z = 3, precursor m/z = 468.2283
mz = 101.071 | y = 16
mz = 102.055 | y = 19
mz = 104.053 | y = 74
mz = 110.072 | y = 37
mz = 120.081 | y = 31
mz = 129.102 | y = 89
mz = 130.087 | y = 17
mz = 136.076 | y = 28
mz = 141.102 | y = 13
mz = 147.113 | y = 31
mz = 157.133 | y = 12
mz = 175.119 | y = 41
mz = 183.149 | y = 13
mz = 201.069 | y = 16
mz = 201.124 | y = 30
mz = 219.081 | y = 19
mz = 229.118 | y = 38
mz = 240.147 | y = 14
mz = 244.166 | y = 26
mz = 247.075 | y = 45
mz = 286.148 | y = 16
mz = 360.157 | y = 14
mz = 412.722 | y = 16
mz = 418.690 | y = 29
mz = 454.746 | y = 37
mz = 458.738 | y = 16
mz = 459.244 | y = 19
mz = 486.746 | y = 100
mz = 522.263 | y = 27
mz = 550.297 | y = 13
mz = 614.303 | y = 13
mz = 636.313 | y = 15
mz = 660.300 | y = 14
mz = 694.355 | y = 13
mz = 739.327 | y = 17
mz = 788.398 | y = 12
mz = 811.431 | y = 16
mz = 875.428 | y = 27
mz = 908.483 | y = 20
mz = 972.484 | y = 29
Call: MDLAPSKDM[Oxidation]GPPK 0.99
PTMs: oxidation on M9
Elemental formula: C59H99N15O20S2
Share of listed intensity explained: 63%
Bonds covered: 9 of 12
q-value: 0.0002
From protein: Microtubule-associated protein 4 (MAP4, P27816)
Protein's organism: Homo sapiens
Observed mass: 1401.663 Da
Stretches of unproven order: D8-P11
Peak assignments: 104.05 [imm M]; 129.10 [y1-H2O+]; 130.09 [y1-NH3+]; 147.11 [y1+]; 201.12 [internal DL-CO]; 219.08 [a2+]; 229.12 [internal DL]; 244.17 [y2+]; 247.08 [b2+]; 360.16 [b3+]; 454.75 [y9-CH4SO++]; 486.75 [y9++]; 522.26 [y10++]; 636.31 [y12++]; 660.30 [y6+]; 788.40 [y7+]; 811.43 [y8-CH4SO+]; 875.43 [y8+]; 908.48 [y9-CH4SO+]; 972.48 [y9+]

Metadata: The sample is from Homo sapiens. Sample details: material: anti-Flag immunoprecipitate from whole-cell lysate; extract: Flag affinity pull-down, SDS-PAGE gel bands. Proteins were digested with trypsin. Instrument: Q Exactive HF, HCD.